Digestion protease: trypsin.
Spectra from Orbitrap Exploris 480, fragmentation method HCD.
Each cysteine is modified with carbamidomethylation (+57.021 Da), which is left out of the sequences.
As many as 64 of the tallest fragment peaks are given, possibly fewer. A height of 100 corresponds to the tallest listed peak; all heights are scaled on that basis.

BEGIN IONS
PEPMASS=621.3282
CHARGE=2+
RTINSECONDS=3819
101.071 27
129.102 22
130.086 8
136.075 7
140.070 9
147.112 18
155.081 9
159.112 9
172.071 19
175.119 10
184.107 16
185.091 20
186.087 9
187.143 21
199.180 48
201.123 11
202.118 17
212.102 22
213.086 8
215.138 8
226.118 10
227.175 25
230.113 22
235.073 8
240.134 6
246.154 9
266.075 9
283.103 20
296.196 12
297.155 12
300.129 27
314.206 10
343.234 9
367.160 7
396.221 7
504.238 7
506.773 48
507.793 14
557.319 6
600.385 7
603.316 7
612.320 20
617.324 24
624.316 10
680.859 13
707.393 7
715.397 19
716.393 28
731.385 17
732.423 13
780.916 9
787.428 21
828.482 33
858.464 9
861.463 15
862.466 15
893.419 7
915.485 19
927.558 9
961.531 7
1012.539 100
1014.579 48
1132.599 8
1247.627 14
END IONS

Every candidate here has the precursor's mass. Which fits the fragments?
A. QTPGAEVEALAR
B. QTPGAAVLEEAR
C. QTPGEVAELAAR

B, namely QTPGAAVLEEAR. Matched fragment ions of the b and y series: 8 for A, 11 for B and 7 for C.

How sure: very strong, 99%
Peaks accounted for: 1012.539: y(10), 506.773: y(10) 2+, 716.393: y(6), 101.071: a(1), 617.324: y(5), 212.102: b(2)-H2O, 230.113: b(2), 787.428: y(7), 612.320: p-H2O 2+, 915.485: y(9), 202.118: a(2), 297.155: internal PGAA, 175.119: y(1), 226.118: internal PGA, 858.464: y(8), 246.154: y(2), 213.086: b(2)-NH3, 367.160: b(4)-NH3, 504.238: y(4), 396.221: internal PGAAV
Apparently also in the isolation window: LLSVIDEKPVK, 2+, precursor 620.88. Ions: 147.112: y(1), 227.175: b(2), 314.206: b(3), 343.234: y(3), 715.397: y(6), 828.482: y(7), 1014.579: y(9)